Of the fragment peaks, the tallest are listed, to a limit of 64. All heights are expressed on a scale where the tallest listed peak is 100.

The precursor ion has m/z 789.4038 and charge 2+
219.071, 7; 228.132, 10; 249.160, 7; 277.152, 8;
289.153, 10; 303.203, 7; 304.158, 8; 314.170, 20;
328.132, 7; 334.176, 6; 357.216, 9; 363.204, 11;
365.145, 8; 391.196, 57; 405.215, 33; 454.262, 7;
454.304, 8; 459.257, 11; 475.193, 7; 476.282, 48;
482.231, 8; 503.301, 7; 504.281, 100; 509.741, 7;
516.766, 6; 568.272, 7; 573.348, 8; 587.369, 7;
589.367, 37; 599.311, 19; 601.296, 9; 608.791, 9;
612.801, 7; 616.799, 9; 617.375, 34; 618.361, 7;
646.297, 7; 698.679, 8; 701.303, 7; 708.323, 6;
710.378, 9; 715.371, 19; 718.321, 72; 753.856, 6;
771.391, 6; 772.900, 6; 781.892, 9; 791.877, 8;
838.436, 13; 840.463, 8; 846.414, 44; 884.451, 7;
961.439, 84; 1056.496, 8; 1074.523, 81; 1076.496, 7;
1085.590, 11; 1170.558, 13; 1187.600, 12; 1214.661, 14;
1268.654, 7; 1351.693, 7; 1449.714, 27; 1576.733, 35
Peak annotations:
365.145: y3
718.321: y7
846.414: y8
961.439: y9
1074.523: y10
1187.600: y11
1449.714: y13
228.132: b3
391.196: b4
504.281: b5
617.375: b6
1085.590: b11
475.193: y4-H2O
701.303: y7-NH3
1056.496: y10-H2O
363.204: a4
476.282: a5
589.367: a6
249.160: internal-YL-CO
277.152: internal-YL
334.176: internal-AVY
454.262: internal-IDKP
482.231: internal-PGAQQ
Peptide matches:
  GAVYLIDKPGAQQSM, probability 99%
Mods: none
Calculated mass: 1576.7919 Da
Mass error: +0.7 ppm
Matched intensity: 63%
Protein match: M16 family peptidase (CCNA_02661, A0A0H3CB39)
Location: 726-740
Organism: Caulobacter vibrioides
Precursor neutral mass: 1576.793 Da
Peptide ends: one end was not made by the enzyme

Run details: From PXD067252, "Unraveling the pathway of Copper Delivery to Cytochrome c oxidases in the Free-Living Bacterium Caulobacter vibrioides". The sample material stems from Caulobacter vibrioides NA1000. Washed cell pellets lysed by pressure disruption with 0.01% SDS; FASP with DTT/iodoacetamide and overnight trypsin digestion; nanoElute C18 25 cm nano-LC coupled to timsTOF Pro, DDA-PASEF, Mascot search. Sample conditions: strain: NA1000; material: whole cells. The protease here was trypsin. Acquisition instrument: timsTOF Pro.